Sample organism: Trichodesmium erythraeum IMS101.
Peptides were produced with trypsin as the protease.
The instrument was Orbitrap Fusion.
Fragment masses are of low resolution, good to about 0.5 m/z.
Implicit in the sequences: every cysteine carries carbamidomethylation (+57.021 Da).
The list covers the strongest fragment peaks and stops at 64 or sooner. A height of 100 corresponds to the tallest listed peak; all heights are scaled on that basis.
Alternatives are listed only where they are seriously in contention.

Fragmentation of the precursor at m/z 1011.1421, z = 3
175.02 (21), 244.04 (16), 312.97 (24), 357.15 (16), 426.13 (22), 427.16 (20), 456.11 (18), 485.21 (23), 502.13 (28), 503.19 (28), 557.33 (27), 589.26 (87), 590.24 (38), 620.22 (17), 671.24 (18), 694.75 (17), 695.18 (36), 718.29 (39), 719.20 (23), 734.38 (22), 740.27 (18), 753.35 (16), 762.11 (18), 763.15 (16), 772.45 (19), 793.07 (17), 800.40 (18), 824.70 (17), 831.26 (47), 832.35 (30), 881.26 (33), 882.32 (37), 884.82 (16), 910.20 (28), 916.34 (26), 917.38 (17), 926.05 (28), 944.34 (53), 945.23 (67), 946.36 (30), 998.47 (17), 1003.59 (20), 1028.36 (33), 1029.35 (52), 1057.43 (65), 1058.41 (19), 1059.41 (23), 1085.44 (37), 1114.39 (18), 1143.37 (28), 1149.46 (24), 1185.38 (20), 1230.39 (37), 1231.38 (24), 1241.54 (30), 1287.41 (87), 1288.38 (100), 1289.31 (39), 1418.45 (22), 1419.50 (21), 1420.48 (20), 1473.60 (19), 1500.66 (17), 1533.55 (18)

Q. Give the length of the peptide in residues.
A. The peptide has 26 residues.

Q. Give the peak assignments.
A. 175.02 y1, 502.13 y4, 589.26 y5, 718.29 y6, 881.26 y7, 1028.36 y8, 1143.37 y9, 1230.39 y10, 1287.41 y11, 1418.45 y12, 244.04 b2, 357.15 b3, 557.33 b5, 671.24 b6, 831.26 b7, 944.34 b8, 1057.43 b9, 1185.38 b10, 694.75 b12++, 1500.66 b13, 945.23 b17++, 485.21 y4-NH3, 916.34 a8, 590.24 y5 13C, 719.20 y6 13C, 832.35 b7 13C, 1058.41 b9 13C, 1231.38 y10 13C, 1419.50 y12 13C

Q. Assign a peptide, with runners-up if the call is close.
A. SRIEANCIIQDSLLMGSDFYESPTER (firm, 99%)